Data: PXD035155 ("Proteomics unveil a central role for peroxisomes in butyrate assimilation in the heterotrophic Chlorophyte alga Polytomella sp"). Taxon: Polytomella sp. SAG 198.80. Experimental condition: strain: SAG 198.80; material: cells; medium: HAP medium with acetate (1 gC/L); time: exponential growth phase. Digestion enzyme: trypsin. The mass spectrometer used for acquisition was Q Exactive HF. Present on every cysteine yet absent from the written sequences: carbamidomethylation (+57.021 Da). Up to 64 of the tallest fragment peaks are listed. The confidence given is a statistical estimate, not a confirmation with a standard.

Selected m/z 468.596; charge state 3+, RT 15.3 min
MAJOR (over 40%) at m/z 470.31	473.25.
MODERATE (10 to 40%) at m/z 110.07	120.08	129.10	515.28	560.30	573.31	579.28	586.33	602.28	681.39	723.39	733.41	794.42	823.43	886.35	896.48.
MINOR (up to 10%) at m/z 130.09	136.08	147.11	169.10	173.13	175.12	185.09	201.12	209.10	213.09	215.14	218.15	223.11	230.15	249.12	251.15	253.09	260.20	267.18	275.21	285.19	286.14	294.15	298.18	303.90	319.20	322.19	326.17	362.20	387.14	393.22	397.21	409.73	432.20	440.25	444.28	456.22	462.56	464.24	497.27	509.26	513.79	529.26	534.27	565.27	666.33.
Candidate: KGVPDLAHLPSNR, very strong, 99%
Molecular formula: C61H102N20O18
Theoretical neutral mass: 1402.7681 Da
Share of listed intensity explained: 40%
Bond coverage: 7 of 12
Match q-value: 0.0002
From protein: NADH dehydrogenase [ubiquinone] iron-sulfur protein 4, mitochondrial (PPAR00522_LOCUS16427, A0A7S0VGQ2)
Position in protein: 172-184
Observed mass: 1402.766 Da
Residues the ladder does not order: K1-V3, P4-D5, P10-N12
Ions assigned:
| m/z | ion |
|---|---|
| 110.07 | imm. H |
| 169.10 | b(2)-NH3 |
| 175.12 | y(1) |
| 267.18 | b(3)-H2O |
| 285.19 | b(3) |
| 298.18 | internal LPS |
| 322.19 | internal LAH |
| 326.17 | internal PDL |
| 362.20 | y(6)²⁺ |
| 397.21 | internal PDLA |
| 409.73 | b(8)²⁺ |
| 456.22 | y(4)-NH3 |
| 473.25 | y(4) |
| 497.27 | b(5) |
| 560.30 | y(10)²⁺ |
| 586.33 | y(5) |
| 681.39 | b(7) |
| 723.39 | y(6) |
| 794.42 | y(7) |